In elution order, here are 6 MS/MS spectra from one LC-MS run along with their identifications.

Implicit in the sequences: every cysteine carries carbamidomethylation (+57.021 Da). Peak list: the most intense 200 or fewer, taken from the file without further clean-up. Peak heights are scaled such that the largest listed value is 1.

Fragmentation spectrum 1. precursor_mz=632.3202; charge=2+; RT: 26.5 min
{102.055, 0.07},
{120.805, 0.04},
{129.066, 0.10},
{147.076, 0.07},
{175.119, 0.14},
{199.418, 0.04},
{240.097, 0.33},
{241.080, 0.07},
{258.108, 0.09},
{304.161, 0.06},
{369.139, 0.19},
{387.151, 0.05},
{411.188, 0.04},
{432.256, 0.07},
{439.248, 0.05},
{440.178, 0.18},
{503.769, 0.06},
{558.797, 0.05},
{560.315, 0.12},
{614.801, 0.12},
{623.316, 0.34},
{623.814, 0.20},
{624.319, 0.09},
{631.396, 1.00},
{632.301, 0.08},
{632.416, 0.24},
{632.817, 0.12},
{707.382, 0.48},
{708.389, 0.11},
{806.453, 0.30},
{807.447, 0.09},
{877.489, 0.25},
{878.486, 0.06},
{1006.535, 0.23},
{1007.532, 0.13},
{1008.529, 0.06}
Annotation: 102.055 a_1 | 175.119 y_1 | 240.097 b_2-H2O | 241.080 b_2-NH3 | 258.108 b_2 | 304.161 y_2 | 369.139 b_3-H2O | 387.151 b_3 | 432.256 y_3 | 439.248 y_7++ | 440.178 b_4-H2O | 503.769 y_8++ | 558.797 y_9-H2O++ | 560.315 y_4 | 623.316 precursor-H2O++ | 623.814 precursor-H2O++ 13C | 624.319 precursor-H2O++ 13C2 | 707.382 y_5 | 708.389 y_5 13C | 806.453 y_6 | 877.489 y_7 | 878.486 y_7 13C | 1006.535 y_8 | 1007.532 y_8 13C | 1008.529 y_8 13C2
First choice: EQEAVFQKER
Certainty: 99%
Protein match: Processing protease (BATR1942_06235, A0ABM5LWW2)

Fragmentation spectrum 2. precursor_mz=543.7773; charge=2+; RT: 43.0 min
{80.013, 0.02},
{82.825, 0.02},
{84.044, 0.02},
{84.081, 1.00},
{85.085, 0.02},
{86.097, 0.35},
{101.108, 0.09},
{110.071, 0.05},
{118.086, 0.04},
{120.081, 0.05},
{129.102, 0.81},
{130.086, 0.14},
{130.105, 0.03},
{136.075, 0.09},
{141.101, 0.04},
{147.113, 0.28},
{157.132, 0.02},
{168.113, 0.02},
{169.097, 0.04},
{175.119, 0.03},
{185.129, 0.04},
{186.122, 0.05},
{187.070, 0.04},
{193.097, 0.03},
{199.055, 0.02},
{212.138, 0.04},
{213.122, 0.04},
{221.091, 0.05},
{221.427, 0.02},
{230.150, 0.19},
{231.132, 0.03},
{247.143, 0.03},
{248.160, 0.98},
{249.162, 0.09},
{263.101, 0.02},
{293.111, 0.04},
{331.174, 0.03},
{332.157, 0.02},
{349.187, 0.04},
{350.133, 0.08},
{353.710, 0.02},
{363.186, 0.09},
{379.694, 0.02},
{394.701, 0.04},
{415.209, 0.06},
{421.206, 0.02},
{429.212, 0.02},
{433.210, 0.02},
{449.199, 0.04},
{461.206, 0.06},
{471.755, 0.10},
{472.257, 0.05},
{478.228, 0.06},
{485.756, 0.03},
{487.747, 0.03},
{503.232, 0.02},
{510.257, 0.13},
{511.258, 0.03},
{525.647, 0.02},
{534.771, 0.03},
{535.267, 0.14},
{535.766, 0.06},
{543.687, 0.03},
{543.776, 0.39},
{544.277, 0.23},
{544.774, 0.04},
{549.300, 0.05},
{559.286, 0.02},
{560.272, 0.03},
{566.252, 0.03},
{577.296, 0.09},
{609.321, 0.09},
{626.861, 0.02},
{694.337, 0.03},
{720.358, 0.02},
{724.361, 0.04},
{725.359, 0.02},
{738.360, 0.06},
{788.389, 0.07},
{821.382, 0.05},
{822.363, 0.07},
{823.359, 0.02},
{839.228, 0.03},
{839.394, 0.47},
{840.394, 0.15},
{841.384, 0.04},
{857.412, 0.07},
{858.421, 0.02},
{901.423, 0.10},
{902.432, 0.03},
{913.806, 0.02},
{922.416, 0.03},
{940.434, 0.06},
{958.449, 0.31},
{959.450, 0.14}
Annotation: 84.044 imm E-H2O | 84.081 imm K-NH3 | 85.085 imm K-NH3 13C | 101.108 a_1 | 120.081 imm F | 129.102 y_1-H2O | 130.086 y_1-NH3 | 130.105 y_1-H2O 13C | 136.075 imm Y | 147.113 y_1 | 168.113 b_2-H2O | 169.097 b_2-NH3 | 186.122 b_2 | 193.097 internal GY-CO | 221.091 internal GY | 230.150 y_2-H2O | 231.132 y_2-NH3 | 247.143 internal VF | 248.160 y_2 | 249.162 y_2 13C | 263.101 internal FD | 293.111 internal YE | 331.174 b_3-H2O | 332.157 b_3-NH3 | 349.187 b_3 | 350.133 internal GYE | 363.186 y_3 | 449.199 internal GYEV | 461.206 b_4-NH3 | 478.228 b_4 | 510.257 y_4 | 511.258 y_4 13C | 534.771 precursor-H2O++ | 535.267 precursor-NH3++ | 535.766 precursor-NH3++ 13C | 543.776 precursor++ | 544.277 precursor++ 13C | 544.774 precursor++ 13C2 | 549.300 a_5 | 559.286 b_5-H2O | 560.272 b_5-NH3 | 577.296 b_5 | 609.321 y_5 | 720.358 y_6-H2O | 724.361 b_6 | 725.359 b_6 13C | 738.360 y_6 | 821.382 b_7-H2O | 822.363 b_7-NH3 | 839.394 b_7 | 840.394 b_7 13C | 901.423 y_7 | 902.432 y_7 13C | 922.416 b_8-H2O | 940.434 b_8 | 958.449 y_8 | 959.450 y_8 13C
First choice: KGYEVFDTK
Certainty: 99%
Protein match: Probable NAD alcohol dehydrogenase (BATR1942_01965, A0ABN3Z5W8)

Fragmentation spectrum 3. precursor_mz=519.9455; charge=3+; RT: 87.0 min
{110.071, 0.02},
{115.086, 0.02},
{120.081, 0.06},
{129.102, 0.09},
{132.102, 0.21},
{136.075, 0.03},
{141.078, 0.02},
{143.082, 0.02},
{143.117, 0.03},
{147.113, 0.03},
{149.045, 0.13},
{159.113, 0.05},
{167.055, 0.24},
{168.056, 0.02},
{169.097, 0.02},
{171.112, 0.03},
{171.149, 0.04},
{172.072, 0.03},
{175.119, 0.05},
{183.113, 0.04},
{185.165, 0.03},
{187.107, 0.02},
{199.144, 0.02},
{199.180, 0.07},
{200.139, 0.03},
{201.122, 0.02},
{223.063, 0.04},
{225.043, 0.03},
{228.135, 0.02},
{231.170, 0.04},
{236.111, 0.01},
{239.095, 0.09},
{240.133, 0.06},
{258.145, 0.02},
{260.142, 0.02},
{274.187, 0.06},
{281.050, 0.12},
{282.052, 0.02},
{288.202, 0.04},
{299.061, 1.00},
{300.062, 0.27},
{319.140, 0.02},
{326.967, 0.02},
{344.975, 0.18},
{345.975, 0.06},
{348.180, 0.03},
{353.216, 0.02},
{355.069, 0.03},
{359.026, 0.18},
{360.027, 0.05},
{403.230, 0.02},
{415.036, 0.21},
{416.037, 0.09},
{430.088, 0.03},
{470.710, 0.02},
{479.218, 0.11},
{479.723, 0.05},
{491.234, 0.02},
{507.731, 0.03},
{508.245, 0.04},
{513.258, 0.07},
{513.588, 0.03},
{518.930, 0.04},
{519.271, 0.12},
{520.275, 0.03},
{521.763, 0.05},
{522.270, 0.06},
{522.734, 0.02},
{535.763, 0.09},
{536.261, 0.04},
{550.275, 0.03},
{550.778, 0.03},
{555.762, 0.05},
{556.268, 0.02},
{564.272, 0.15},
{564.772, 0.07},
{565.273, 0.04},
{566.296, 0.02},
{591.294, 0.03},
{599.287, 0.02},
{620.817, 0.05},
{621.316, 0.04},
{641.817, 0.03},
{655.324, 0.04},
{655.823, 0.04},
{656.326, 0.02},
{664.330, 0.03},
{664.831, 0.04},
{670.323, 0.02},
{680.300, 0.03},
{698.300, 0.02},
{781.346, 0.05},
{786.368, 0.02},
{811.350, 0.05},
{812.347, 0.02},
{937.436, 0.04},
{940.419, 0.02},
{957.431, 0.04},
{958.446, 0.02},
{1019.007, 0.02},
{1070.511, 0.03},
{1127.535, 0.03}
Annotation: 110.071 imm H | 120.081 imm F | 132.102 y_1 | 231.170 y_2 | 240.133 internal GLS-H2O | 258.145 internal GLS | 260.142 b_2 | 319.140 internal FGN | 470.710 b_9-NH3++ | 479.218 b_9++ | 479.723 b_9++ 13C | 535.763 b_10++ | 536.261 b_10++ 13C | 555.762 b_11-NH3++ | 556.268 b_11-NH3++ 13C | 564.272 b_11++ | 564.772 b_11++ 13C | 565.273 b_11++ 13C2 | 620.817 b_12++ | 621.316 b_12++ 13C | 655.324 b_13-H2O++ | 655.823 b_13-NH3++ | 656.326 b_13-NH3++ 13C | 664.330 b_13++ | 664.831 b_13++ 13C | 786.368 b_7 | 957.431 b_9 | 1070.511 b_10 | 1127.535 b_11
First choice: MKHGGQFGNIGLSVI
Certainty: 99%
Protein match: Oxidoreductase (BATR1942_07305, A0ABN3Z8R7)

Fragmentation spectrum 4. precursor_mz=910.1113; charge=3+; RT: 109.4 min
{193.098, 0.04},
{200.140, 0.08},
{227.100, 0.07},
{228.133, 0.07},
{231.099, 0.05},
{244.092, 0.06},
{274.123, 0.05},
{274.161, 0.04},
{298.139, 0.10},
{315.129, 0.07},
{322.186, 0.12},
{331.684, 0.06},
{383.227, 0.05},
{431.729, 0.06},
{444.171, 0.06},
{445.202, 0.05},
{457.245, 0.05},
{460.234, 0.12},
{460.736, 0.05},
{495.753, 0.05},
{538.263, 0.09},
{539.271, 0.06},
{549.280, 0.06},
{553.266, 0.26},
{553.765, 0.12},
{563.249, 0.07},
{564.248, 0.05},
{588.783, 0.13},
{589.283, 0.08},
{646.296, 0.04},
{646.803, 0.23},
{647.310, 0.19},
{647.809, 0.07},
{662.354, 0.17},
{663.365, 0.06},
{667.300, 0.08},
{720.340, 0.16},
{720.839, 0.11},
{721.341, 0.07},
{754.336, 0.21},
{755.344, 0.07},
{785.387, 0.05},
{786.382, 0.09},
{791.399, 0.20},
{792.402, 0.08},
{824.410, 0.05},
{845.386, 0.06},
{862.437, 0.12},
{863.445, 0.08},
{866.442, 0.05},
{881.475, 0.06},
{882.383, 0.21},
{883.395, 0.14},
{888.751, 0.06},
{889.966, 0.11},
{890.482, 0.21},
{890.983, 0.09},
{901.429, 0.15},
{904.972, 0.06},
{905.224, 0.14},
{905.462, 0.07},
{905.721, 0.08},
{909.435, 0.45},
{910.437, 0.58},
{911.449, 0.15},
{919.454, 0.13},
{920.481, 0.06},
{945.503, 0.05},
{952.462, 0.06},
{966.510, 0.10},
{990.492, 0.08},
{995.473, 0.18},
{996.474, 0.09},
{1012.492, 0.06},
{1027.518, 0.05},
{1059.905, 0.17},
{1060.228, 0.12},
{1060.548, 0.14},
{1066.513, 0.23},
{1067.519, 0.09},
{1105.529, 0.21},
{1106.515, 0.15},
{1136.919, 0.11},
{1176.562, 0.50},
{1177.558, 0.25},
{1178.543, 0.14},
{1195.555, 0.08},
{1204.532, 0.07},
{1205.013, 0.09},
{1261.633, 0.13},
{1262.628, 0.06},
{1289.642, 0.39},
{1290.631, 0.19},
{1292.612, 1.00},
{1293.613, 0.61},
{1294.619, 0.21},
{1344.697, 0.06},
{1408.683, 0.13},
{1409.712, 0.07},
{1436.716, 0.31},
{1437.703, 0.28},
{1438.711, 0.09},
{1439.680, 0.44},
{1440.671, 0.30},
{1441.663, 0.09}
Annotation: 227.100 internal PE | 244.092 internal GAD | 298.139 internal PEA | 315.129 internal AGAD | 322.186 y_2 | 331.684 b_6++ | 431.729 b_8++ | 460.234 b_9++ | 460.736 b_9++ 13C | 495.753 b_10++ | 538.263 y_4 | 539.271 y_4 13C | 549.280 b_5 | 553.266 b_11++ | 553.765 b_11++ 13C | 588.783 b_12++ | 589.283 b_12++ 13C | 646.803 y_11++ | 647.310 y_11++ 13C | 647.809 y_11++ 13C2 | 662.354 b_6 | 667.300 y_5 | 720.340 y_12++ | 720.839 y_12++ 13C | 721.341 y_12++ 13C2 | 754.336 y_6 | 755.344 y_6 13C | 791.399 b_7 | 792.402 b_7 13C | 862.437 b_8 | 863.445 b_8 13C | 882.383 y_7 | 919.454 b_9 | 990.492 b_10 | 995.473 y_8 | 996.474 y_8 13C | 1066.513 y_9 | 1067.519 y_9 13C | 1105.529 b_11 | 1176.562 b_12 | 1177.558 b_12 13C | 1178.543 y_10-NH3 | 1195.555 y_10 | 1289.642 b_13 | 1292.612 y_11 | 1293.613 y_11 13C | 1294.619 y_11 13C2 | 1436.716 b_14 | 1439.680 y_12 | 1440.671 y_12 13C | 1441.663 y_12 13C2
First choice: RSAAYIEAGADAIFPEALQSESEFR
Certainty: 99%
Protein match: Methylisocitrate lyase (BATR1942_10365, A0ABM5LYM6)

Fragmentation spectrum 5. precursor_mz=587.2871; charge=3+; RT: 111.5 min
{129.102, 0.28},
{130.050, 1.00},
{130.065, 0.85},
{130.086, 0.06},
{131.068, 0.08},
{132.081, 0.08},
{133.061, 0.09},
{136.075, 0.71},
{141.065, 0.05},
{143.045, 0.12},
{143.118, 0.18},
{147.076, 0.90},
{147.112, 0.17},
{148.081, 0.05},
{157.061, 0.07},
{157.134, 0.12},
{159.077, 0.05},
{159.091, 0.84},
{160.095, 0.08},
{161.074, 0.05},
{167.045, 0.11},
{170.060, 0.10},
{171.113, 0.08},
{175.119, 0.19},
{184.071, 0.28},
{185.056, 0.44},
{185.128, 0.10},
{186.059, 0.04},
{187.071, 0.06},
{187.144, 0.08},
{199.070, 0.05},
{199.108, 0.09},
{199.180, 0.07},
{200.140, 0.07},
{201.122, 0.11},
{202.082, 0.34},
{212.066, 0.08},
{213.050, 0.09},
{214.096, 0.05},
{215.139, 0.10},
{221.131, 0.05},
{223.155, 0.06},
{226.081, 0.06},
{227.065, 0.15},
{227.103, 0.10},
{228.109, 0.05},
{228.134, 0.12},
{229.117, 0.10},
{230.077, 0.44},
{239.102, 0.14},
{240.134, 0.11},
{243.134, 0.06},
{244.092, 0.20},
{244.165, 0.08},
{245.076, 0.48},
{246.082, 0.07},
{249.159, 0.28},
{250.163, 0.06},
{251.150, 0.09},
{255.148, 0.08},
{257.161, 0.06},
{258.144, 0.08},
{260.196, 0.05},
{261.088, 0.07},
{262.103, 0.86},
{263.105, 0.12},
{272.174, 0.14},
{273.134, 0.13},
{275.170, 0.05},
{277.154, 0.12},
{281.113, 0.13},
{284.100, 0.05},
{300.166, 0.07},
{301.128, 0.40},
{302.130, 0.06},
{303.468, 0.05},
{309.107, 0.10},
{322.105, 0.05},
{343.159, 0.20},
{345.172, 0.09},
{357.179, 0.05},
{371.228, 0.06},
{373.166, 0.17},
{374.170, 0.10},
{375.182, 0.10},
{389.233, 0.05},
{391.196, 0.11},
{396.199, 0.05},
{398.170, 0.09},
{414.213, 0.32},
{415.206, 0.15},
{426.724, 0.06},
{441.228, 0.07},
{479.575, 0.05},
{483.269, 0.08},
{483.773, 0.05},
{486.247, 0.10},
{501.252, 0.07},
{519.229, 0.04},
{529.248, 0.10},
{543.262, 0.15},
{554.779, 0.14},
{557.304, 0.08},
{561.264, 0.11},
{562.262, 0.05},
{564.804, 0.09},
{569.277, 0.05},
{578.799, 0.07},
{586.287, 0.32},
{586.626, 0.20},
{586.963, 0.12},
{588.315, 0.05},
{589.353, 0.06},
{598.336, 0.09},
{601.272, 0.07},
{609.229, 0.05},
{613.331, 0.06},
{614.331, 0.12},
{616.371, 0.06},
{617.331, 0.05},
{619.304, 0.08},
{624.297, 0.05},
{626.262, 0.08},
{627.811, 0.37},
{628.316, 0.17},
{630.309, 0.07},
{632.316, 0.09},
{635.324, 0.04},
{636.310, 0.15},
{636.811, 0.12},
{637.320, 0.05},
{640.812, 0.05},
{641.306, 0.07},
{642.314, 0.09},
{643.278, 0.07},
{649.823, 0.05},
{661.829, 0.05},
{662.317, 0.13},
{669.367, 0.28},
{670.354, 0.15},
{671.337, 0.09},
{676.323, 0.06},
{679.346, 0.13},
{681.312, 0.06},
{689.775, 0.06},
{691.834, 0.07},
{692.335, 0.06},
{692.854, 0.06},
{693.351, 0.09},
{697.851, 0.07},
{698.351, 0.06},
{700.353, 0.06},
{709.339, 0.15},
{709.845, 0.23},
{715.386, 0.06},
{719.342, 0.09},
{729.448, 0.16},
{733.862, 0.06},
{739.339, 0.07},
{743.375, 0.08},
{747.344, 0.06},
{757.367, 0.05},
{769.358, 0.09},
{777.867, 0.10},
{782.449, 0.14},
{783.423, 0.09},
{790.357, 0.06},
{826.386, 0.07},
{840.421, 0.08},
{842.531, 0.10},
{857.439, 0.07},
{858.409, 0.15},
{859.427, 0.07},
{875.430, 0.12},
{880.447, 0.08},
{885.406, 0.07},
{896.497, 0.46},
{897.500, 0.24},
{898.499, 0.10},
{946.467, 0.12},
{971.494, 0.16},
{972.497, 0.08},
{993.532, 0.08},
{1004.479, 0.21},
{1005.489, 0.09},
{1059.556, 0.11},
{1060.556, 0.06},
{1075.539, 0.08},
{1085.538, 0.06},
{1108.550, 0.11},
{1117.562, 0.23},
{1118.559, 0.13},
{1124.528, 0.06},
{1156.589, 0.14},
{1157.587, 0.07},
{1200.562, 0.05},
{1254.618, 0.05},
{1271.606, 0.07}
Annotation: 130.050 y_1-NH3 | 136.075 imm Y | 147.076 y_1 | 148.081 y_1 13C | 159.091 imm W | 160.095 imm W 13C | 201.122 internal DL-CO | 202.082 a_2 | 212.066 b_2-H2O | 213.050 b_2-NH3 | 215.139 internal IE-CO | 223.155 internal HI-CO | 229.117 internal DL | 230.077 b_2 | 240.134 internal EK-H2O | 243.134 internal IE | 244.092 y_2-H2O | 245.076 y_2-NH3 | 246.082 y_2-NH3 13C | 249.159 internal LY-CO | 250.163 internal LY-CO 13C | 251.150 internal HI | 258.144 internal EK | 262.103 y_2 | 263.105 y_2 13C | 273.134 internal YH-CO | 277.154 internal LY | 301.128 internal YH | 302.130 internal YH 13C | 343.159 b_3 | 345.172 internal WW-CO | 357.179 y_3-H2O | 371.228 internal IEK | 373.166 internal WW | 374.170 internal WW 13C | 375.182 y_3 | 414.213 internal LYH | 486.247 internal WWL | 543.262 y_4-H2O | 557.304 internal IEKW | 561.264 y_4 | 601.272 internal WWLD | 619.304 y_9-NH3++ | 626.262 b_5-NH3 | 627.811 y_9++ | 628.316 y_9++ 13C | 643.278 b_5 | 709.339 y_10++ | 709.845 y_10++ 13C | 739.339 b_6-NH3 | 747.344 y_5 | 757.367 y_11-NH3++ | 857.439 y_6-H2O | 858.409 y_6-NH3 | 875.430 y_6 | 885.406 b_7 | 1004.479 y_7 | 1005.489 y_7 13C | 1117.562 y_8 | 1118.559 y_8 13C | 1254.618 y_9
First choice: NDLYHIEKWWLDQ
Certainty: 99%
Protein match: AppA (BATR1942_03325, A0ABM5LVI0)

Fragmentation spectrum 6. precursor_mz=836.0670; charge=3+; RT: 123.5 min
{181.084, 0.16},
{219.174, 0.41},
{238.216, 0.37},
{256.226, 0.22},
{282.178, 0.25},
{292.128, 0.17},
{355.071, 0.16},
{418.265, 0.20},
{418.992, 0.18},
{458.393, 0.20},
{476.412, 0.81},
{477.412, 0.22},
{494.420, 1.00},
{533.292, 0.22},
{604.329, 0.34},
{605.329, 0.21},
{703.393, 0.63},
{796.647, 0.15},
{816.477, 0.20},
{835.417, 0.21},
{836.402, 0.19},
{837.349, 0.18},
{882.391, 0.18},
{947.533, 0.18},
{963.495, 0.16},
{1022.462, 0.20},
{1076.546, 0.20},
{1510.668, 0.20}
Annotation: 292.128 b_3 | 418.265 y_4 | 533.292 y_5 | 604.329 y_6 | 605.329 y_6 13C | 703.393 y_7 | 816.477 y_8 | 947.533 y_9 | 1076.546 y_10
First choice: GYAM[Oxidation]NVAETASTFAEMIVADATVK
Certainty: 85%
Protein match: Oligoendopeptidase F (BATR1942_14395, A0ABN3ZHZ2)

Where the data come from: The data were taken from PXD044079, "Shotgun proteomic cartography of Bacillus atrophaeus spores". Sample from Bacillus atrophaeus ATCC 9372. Recorded for this sample: strain: ATCC 9372; material: spores; extract: SDS-PAGE single band, trypsin digest. The proteins had been digested by trypsin. The spectra were recorded on Q Exactive HF.